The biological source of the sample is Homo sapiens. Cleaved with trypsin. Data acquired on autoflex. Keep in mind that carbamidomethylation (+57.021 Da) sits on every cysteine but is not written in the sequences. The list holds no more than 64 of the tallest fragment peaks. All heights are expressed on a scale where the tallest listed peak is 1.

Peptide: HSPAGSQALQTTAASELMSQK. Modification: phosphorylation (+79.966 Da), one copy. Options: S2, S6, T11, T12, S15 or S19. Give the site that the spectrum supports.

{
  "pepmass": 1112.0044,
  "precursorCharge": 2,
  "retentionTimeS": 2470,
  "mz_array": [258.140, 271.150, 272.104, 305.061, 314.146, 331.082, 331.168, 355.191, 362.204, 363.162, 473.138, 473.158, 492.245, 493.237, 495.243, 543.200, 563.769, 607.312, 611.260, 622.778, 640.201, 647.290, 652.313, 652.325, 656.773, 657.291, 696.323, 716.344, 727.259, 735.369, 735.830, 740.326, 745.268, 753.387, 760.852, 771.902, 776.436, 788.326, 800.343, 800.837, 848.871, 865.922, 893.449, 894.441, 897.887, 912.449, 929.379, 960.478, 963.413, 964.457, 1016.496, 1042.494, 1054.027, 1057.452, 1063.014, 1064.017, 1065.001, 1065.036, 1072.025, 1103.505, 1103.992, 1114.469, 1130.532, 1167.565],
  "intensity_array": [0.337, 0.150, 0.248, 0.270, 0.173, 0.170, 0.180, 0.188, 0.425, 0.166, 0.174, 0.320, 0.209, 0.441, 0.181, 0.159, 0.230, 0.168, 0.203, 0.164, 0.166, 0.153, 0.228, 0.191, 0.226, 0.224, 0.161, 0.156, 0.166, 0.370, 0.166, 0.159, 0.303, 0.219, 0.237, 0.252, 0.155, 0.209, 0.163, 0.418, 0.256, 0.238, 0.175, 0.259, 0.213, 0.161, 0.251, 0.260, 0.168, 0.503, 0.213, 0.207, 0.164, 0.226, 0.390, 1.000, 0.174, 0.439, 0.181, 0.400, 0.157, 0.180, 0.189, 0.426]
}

The site of modification is S2; the peptide is HS[+79.9663]PAGSQALQTTAASELMSQK. Judged by b(2) at 305.061 and b(4) at 473.158, the fit is to S2 and not to S6. Modification at S2 explains b(2) at 305.061, b(4) at 473.158 and b(7) at 745.268; modification at T11 does not. Placement on S2 fits b(2) at 305.061, b(4) at 473.158 and b(7) at 745.268; placement on T12 does not.

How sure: 95%
Identified fragments:
- y(2)-NH3, 258.140
- b(2), 305.061
- y(3), 362.204
- b(4), 473.158
- y(4), 493.237
- b(7)-H3PO4, 647.290
- b(14)-H3PO4 2+, 652.325
- b(13)-NH3 2+, 657.291
- b(7)-H2O, 727.259
- y(6), 735.369
- b(15)-H2O 2+, 735.830
- b(7), 745.268
- b(16)-H2O 2+, 800.343
- b(16)-NH3 2+, 800.837
- y(8), 893.449
- b(9), 929.379
- b(10), 1057.452
- prec-H3PO4 2+, 1063.014
- prec-NH3 2+, 1103.505